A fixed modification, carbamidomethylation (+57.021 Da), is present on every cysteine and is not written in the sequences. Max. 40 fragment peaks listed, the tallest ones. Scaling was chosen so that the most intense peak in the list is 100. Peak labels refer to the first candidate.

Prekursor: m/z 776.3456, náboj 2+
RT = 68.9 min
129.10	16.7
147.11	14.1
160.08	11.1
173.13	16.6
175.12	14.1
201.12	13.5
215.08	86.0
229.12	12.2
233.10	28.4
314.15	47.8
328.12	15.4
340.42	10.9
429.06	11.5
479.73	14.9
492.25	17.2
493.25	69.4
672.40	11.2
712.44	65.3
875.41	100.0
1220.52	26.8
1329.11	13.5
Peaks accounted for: 147.11 is y(1) +K; 875.41 is y(8); 1220.52 is y(11) +EDT; 233.10 is b(2) +MT; 129.10 is y(1)-H2O; 479.73 is y(9)-H2O 2+; 215.08 is b(2)-H2O; 314.15 is b(3)-H2O; 173.13 is internal TV-CO; 201.12 is internal TV
Top candidate: MTVEDTPSGEEQTK [0.90]
PTMs: none
Monoisotopic mass: 1550.6770 Da
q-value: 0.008
Protein match: rRNA 2'-O-methyltransferase fibrillarin (TRIADDRAFT_64190, B3S5V8)
Position in protein: 111-124
Order not fixed by the main ion series: M1-T2, E4-T6, P7-T13

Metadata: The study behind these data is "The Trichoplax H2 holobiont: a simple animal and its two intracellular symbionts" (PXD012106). Species of origin: Trichoplax sp. H2. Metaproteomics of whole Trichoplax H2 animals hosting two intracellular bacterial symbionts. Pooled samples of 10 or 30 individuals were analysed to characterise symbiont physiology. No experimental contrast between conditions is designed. Conditions of this sample: material: whole animals. Enzyme: trypsin. MS2 spectra: HCD, acquired on Q Exactive.